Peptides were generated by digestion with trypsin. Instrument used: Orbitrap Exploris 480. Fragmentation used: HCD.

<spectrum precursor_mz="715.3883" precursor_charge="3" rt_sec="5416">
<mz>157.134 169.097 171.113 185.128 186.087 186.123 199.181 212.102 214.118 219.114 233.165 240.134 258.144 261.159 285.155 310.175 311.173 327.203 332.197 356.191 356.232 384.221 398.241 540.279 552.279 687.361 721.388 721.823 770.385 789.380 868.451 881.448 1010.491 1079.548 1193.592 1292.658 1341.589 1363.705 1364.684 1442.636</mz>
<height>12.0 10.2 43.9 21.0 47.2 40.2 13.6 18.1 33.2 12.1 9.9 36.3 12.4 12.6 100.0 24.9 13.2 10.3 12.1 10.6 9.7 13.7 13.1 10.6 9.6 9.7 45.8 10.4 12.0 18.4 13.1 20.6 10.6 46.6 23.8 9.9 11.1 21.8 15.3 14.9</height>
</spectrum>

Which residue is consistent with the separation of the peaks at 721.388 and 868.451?
The residue matching the gap of 147.063 is phenylalanine (F), residue mass 147.068.

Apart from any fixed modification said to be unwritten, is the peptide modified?
No modification to report.

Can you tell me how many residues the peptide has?
Length: 20 residues.

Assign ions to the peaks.
y2 +YK 310.175
y6 721.388
y7 +F 868.451
y9 +PN 1079.548
y9²⁺ 540.279
y10 +N 1193.592
y11 +V 1292.658
y12 +A 1363.705
b2 +VA 171.113
b3 +N 285.155
b4 +V 384.221
b6-NH3 552.279
int. IA-CO 157.134
int. PA 169.097
int. IA 185.128
int. AN 186.087
int. NV-CO 186.123
int. NP 212.102
int. NV 214.118
int. VNP 311.173
int. NVI 327.203
int. ANVA 356.191
int. ANVI 398.241

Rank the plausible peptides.
1. VANVANVIAVNPNFPAKDYK (0.99)

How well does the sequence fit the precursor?
By calculation the m/z is 715.3881, which means an error of +0.2 ppm.

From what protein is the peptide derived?
Extra-cytoplasmic Solute Receptor protein (bug, Q1LR19), residues 123 to 142.

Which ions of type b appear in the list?
b2, b3 and b4.

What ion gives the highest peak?
m/z 285.155 is labelled b3, which refers to the first 3 residues (VAN), charge 1+.